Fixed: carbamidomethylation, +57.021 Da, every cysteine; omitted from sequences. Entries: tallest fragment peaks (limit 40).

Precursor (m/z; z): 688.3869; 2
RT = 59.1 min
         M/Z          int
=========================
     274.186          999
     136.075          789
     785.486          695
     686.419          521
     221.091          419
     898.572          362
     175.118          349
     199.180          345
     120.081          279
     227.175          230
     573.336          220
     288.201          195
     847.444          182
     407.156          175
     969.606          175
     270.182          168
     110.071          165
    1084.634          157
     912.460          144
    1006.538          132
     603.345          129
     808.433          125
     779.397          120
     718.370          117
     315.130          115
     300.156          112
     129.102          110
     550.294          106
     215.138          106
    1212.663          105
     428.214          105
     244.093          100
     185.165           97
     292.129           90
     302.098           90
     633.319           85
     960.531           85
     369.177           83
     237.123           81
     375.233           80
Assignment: YGADALVLALDVR, probability 0.99
Calculated mass: 1374.7507 Da
Precursor mass error: +6.2 ppm
Explained intensity: 60%
Bonds covered: 9 of 12
Precursor neutral mass: 1374.759 Da
Stretches of unproven order: Y1-G2, A9-D11
Peak assignments:
136.08,Imm-Y
175.12,y_1
221.09,b_2
244.09,int. GAD
274.19,y_2
292.13,b_3
300.16,int. DAL
315.13,int. GADA
407.16,b_4
573.34,y_5
686.42,y_6
785.49,y_7
898.57,y_8
969.61,y_9
1084.63,y_10

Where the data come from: The enzyme used for digestion was trypsin. Measured on Q Exactive (HCD).